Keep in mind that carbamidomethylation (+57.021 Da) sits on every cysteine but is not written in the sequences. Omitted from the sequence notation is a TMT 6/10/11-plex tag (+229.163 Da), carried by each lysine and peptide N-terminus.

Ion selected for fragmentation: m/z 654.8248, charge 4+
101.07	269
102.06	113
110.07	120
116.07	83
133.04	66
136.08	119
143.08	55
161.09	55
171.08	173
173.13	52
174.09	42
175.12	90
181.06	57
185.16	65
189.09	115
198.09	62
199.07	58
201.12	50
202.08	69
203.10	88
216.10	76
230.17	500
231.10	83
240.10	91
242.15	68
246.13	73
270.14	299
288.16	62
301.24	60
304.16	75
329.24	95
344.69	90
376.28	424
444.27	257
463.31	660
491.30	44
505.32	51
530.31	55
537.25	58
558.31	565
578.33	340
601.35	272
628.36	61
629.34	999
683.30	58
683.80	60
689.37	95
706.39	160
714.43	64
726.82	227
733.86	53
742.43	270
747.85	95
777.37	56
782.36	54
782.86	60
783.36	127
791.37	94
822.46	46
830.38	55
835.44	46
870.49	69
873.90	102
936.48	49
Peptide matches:
  VDNALQSGNSQESVTEQDSK, carrying a sodium ion in place of a proton (+21.982 Da) at an undetermined site, 90%
Observed mass: 2615.270 Da
Fragment matches: 101.07 = imm Q, 102.06 = imm E, 173.13 = int. VT-CO, 174.09 = int. NS-CO, 198.09 = int. QS-H2O, 201.12 = int. VT, 202.08 = int. NS, 203.10 = int. TE-CO, 216.10 = int. QS, 230.17 = intact tag, 231.10 = int. TE, 242.15 = int. LQ, 270.14 = int. SVT-H2O, 288.16 = int. SVT, 301.24 = a1, 329.24 = b1, 344.69 = y4-H2O++, 376.28 = y1, 444.27 = b2, 463.31 = y2, 530.31 = a3, 558.31 = b3, 578.33 = y3, 601.35 = a4, 629.34 = b4, 689.37 = y4-NH3, 706.39 = y4, 714.43 = a5, 742.43 = b5, 830.38 = y13++, 835.44 = y5, 870.49 = b6, 873.90 = y14++, 936.48 = y6

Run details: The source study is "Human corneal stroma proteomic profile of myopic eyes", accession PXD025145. The sample was obtained from Homo sapiens. Recorded for this sample: run type: fraction series; material: corneal stroma tissue (surgical lenticule); clinical group: myopia; tmt channels: low myopia (3 pools) and high myopia (3 pools); fraction: fraction 2. Proteolysis was carried out with trypsin. Spectra were recorded on Q Exactive using HCD fragmentation.